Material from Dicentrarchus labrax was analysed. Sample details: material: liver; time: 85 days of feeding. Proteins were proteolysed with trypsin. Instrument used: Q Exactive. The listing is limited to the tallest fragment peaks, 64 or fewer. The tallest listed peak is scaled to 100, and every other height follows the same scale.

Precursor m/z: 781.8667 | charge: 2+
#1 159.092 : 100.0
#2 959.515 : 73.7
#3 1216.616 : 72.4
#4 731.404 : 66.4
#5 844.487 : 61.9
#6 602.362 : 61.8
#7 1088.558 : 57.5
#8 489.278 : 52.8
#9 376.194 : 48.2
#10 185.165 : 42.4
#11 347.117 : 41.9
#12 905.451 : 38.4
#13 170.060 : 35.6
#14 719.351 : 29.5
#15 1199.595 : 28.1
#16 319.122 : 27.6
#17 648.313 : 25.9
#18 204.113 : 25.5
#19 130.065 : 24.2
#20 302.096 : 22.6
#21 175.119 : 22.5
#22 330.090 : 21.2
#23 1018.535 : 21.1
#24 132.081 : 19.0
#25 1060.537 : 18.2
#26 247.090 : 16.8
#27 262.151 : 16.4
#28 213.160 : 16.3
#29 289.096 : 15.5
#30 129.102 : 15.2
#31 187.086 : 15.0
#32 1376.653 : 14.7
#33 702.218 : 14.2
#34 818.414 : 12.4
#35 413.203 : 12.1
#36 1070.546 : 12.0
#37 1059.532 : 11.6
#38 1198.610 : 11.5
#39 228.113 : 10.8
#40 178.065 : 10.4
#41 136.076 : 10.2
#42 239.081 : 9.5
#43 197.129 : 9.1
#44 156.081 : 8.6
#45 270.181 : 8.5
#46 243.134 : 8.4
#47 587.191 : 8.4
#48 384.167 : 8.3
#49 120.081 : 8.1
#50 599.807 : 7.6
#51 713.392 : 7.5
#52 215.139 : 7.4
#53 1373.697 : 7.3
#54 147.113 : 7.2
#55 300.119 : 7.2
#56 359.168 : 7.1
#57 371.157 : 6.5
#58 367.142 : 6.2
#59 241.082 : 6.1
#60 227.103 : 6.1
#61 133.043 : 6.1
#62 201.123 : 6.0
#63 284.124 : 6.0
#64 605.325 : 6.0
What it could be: {"WC[Carbamidomethyl]QEDLELINSR": "99%"}
PTMs: carbamidomethylation on C2 | Elemental formula: C66H103N19O23S | Theoretical neutral mass: 1561.7195 Da | Precursor mass error: -0.4 ppm | Bond coverage: 11 of 11 | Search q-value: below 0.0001 | Protein match: Mevalonate kinase (mvk, A0A8C4IFH7) | Position in protein: 174-185 | Protein's organism: Dicentrarchus labrax | Measured neutral mass: 1561.719 Da
Identified fragments:
y1 175.119
y2 262.151
y3 376.194
y4 489.278
y5 602.362
y6 731.404
y7 844.487
y8 959.515
y9 1088.558
y10 1216.616
y11 1376.653
b2 347.117
y3-17 359.168
y6-18 713.392
y9-18 1070.546
y10-18 1198.610
y10-17 1199.595
y10-18^2 599.807
b4-17 587.191
b5-17 702.218
a2 319.122
int. LE 243.134
int. C[Carbamidomethyl]Q 289.096
immonium C(cam) 133.043
immonium W 159.092
Looks chimeric with: ITESLLSVAPSGMTR [z=2] - b2 215.139, y6 648.313, y7 719.351, y8 818.414, y9 905.451, y10 1018.535